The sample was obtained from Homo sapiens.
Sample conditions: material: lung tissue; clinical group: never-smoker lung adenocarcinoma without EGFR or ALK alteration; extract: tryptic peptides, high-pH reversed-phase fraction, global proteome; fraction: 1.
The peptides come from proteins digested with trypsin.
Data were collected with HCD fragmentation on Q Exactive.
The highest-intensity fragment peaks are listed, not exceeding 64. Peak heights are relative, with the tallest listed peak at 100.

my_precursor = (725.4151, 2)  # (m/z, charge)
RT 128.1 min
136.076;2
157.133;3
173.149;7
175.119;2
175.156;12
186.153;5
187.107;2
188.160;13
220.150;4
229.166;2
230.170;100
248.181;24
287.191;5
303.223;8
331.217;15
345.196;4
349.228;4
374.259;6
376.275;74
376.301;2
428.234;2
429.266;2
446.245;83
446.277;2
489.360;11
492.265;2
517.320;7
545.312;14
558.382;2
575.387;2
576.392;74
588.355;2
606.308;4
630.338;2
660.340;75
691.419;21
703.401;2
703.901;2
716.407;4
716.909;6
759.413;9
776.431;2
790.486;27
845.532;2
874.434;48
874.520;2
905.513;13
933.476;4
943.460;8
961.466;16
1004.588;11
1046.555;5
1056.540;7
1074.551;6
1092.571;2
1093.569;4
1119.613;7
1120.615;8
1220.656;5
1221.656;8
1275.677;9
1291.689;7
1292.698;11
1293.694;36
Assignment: [TMT6plex]-TDVDVDSIK[TMT6plex]
P(correct): 0.99
Formula: C57[13C]8H110N12[15N]2O22 | Intensity explained: 77% | Backbone bonds with an ion: 8 of 8 | Source protein: Fibronectin (FN1, P02751) | Protein positions: 1732-1740 | Organism: Homo sapiens | Cleavage: one end was not made by the enzyme
Peak assignments:
230.170	tag ion
303.223	a1
331.217	b1
376.275	y1
428.234	b2-H2O
446.245	b2
489.360	y2
517.320	a3
545.312	b3
558.382	y3-H2O
576.392	y3
660.340	b4
691.419	y4
716.407	prec-H2O^2
716.909	prec-H2O^2+i
759.413	b5
790.486	y5
874.434	b6
905.513	y6
933.476	a7
943.460	b7-H2O
961.466	b7
1004.588	y7
1046.555	a8
1056.540	b8-H2O
1074.551	b8
1119.613	y8
1120.615	y8+i